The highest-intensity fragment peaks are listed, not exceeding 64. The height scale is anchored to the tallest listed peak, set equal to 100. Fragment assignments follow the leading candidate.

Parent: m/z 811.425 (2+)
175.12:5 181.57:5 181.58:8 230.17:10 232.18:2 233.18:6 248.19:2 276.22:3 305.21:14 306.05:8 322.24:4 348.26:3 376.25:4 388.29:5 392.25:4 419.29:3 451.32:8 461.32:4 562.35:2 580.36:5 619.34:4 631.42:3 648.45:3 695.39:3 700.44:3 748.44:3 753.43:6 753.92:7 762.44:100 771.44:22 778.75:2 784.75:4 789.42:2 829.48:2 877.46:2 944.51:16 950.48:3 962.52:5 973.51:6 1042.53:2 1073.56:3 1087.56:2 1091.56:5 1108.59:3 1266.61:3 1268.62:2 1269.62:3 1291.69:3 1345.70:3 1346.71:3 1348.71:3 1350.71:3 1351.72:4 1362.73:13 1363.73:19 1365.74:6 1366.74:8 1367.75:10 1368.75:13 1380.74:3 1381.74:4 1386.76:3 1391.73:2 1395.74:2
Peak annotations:
451.32	y1 +K[TMTpro]
580.36	y2 +E
695.39	y3 +D
461.32	b1 +[TMTpro]-R
631.42	b3 +IG
562.35	y2-H2O
950.48	y6-H3PO4
700.44	b4-H3PO4
829.48	b5-H3PO4
944.51	b6-H3PO4
1073.56	b7-H3PO4
762.44	prec-H3PO4 2+
305.21	intact tag
What it could be: {"[TMTpro]-RIGS[Phospho]EDEK[TMTpro]": "very strong"}
Mods: a TMTpro tag on the N-terminus, phosphorylation on S4 and a TMTpro tag on K8; Formula: C53[13C]14H115N14[15N]4O25P; Monoisotopic mass: 1620.8369 Da; Share of listed intensity explained: 39%; Cleavages seen: 5 of 7; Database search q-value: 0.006; From protein: Tyrosine-protein phosphatase non-receptor type 2 (Ptpn2, Q06180); Position in protein: 317-324; Species: Mus musculus; Measured neutral mass: 1620.835 Da; Residues the ladder does not order: I2-G3, S4-E5

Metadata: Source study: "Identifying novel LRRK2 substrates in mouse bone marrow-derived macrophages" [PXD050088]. The sample derives from Mus musculus. Recorded for this sample: material: bone marrow-derived macrophages. Proteolysis: trypsin. Instrument and fragmentation method: Orbitrap Eclipse, HCD.